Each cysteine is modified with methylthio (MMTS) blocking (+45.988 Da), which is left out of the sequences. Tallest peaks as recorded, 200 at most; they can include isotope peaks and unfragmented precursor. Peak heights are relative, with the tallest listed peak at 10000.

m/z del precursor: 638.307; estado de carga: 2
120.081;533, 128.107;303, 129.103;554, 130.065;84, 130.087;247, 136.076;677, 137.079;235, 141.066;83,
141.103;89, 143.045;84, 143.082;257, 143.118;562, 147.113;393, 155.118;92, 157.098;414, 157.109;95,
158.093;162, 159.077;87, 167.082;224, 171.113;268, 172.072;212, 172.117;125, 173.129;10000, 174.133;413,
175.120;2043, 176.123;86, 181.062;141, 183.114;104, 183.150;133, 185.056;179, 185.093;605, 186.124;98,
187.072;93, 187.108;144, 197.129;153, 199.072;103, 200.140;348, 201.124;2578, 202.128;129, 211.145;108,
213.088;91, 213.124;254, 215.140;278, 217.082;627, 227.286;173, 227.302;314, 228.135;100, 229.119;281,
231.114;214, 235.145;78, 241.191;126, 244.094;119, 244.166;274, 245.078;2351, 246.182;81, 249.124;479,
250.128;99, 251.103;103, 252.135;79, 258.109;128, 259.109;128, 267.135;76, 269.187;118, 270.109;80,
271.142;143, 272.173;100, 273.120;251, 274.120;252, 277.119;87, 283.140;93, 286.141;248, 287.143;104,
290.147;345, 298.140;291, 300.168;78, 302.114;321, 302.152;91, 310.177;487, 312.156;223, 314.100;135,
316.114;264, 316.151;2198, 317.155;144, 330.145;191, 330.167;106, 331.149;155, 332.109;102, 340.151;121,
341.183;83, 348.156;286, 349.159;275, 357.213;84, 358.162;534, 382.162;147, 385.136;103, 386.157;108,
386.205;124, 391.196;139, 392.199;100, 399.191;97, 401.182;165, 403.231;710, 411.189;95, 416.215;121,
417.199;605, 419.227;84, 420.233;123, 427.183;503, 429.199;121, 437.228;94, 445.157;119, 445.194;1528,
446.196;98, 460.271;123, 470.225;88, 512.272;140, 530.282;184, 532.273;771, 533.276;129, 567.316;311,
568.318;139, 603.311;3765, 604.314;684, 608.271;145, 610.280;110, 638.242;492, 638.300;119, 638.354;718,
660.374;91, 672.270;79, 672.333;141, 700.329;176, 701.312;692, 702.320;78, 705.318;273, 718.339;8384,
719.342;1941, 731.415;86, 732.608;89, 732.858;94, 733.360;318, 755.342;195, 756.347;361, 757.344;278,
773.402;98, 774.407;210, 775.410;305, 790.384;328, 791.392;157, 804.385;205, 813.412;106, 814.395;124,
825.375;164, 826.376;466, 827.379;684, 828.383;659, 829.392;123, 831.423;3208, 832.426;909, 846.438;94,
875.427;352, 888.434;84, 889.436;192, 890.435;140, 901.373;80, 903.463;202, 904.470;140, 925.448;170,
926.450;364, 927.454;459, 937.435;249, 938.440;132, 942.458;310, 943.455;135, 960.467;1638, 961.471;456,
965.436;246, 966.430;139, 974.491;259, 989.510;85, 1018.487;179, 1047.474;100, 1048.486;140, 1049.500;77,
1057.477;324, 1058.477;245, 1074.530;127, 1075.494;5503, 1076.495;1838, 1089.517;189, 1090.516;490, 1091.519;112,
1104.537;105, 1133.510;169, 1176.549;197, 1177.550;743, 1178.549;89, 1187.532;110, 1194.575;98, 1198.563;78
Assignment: SIDEIN[+0.9840]AELDR (99%)
Molecular formula: C52H86N14O23
Calculated monoisotopic mass: 1274.5990 Da
Intensity explained: 66%
Cleavages seen: 9 of 10
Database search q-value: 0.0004
From protein: Phragmoplastin DRP1C (DRP1C, Q8LF21)
Organism: Arabidopsis thaliana
Measured neutral mass: 1274.599 Da
Order not shown by the fragments: S1-I2
Peak identities: {"157.109": "y1-H2O+", "158.093": "y1-NH3+", "159.077": "int N[+0.9840]A-CO", "173.129": "a2+", "174.133": "a2+ 13C", "175.120": "y1+", "176.123": "y1+ 13C", "183.114": "b2-H2O+", "187.072": "int N[+0.9840]A", "201.124": "b2+", "202.128": "b2+ 13C", "217.082": "int DE-CO", "229.119": "int ID", "245.078": "int DE", "273.120": "y2-NH3+", "290.147": "y2+", "298.140": "b3-H2O+", "316.114": "int N[+0.9840]AE", "316.151": "b3+", "317.155": "b3+ 13C", "340.151": "int IDE-H2O", "358.162": "int IDE", "386.205": "y3-NH3+", "403.231": "y3+", "416.215": "y7++", "417.199": "a4+", "427.183": "b4-H2O+", "429.199": "int EIN[+0.9840]A", "445.194": "b4+", "446.196": "b4+ 13C", "532.273": "y4+", "533.276": "y4+ 13C", "603.311": "y5+", "604.314": "y5+ 13C", "700.329": "y6-H2O+", "701.312": "y6-NH3+", "702.320": "y6-NH3+ 13C", "718.339": "y6+", "719.342": "y6+ 13C", "813.412": "y7-H2O+", "814.395": "y7-NH3+", "831.423": "y7+", "832.426": "y7+ 13C", "942.458": "y8-H2O+", "943.455": "y8-H2O+ 13C", "960.467": "y8+", "961.471": "y8+ 13C", "1057.477": "y9-H2O+", "1058.477": "y9-H2O+ 13C", "1075.494": "y9+", "1076.495": "y9+ 13C"}

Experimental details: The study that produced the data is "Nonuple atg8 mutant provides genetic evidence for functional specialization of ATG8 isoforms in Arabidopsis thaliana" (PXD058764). organism=Arabidopsis thaliana. Sample details: strain: Col-0; material: seedlings, 7-day-old; extract: streptavidin pull-down of biotinylated proteins, on-bead trypsin digest. Proteins were proteolysed with trypsin. MS2 spectra: HCD, acquired on Orbitrap Exploris 480.